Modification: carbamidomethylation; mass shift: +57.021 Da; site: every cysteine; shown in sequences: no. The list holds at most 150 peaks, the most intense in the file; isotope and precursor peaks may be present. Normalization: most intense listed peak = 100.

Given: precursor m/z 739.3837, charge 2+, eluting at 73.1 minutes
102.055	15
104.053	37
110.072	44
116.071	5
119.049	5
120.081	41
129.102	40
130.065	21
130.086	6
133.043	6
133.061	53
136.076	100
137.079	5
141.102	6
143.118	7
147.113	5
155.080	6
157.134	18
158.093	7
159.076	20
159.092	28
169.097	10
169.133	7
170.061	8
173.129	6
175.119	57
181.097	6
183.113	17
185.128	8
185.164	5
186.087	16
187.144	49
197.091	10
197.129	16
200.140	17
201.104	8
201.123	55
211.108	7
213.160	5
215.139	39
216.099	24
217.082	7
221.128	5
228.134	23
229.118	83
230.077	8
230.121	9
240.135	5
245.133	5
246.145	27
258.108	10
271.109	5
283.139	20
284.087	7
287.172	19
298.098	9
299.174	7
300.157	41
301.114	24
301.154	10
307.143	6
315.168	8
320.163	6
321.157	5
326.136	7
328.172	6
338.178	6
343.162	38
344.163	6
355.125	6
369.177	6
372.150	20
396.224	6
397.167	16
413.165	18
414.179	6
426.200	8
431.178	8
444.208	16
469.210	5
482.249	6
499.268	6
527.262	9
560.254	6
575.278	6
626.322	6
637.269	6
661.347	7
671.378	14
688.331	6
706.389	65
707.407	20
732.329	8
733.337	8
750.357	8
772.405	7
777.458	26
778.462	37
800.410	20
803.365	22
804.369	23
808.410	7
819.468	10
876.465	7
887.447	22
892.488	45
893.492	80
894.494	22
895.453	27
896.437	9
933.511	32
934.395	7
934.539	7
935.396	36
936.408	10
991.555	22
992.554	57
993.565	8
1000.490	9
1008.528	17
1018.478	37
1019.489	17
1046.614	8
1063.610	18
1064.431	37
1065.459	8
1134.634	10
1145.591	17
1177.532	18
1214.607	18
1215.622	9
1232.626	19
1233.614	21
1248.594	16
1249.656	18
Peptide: TGGVEKVESMLTLN [99%]
Formula: C62H108N16O23S
Calculated mass: 1476.7494 Da
Explained intensity: 23%
Backbone bonds with an ion: 10 of 13
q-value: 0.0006
Observed mass: 1476.753 Da
Specificity: one end was not made by the enzyme
Order taken from the database: T1-G2, K6-V7, L11-T12
Annotation: 102.055 Imm-E, 104.053 Imm-M, 133.061 y(1), 159.076 b(2), 216.099 b(3), 228.134 y(2)-H2O, 229.118 y(2)-NH3, 230.121 y(2)-NH3 isotope, 246.145 y(2), 287.172 a(4), 315.168 b(4), 343.162 GGVE internal, 344.163 GGVE internal isotope, 426.200 b(5)-H2O, 444.208 b(5), 671.378 b(7), 800.410 b(8), 887.447 b(9), 1000.490 b(10)-H2O, 1018.478 b(10), 1019.489 b(10) isotope, 1145.591 y(10)-H2O, 1214.607 b(12)-H2O, 1232.626 b(12)

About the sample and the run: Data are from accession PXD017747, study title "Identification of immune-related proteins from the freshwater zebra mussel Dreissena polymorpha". The sample under study is from Dreissena polymorpha. Digestion protease: trypsin. The instrument in this experiment was Q Exactive HF.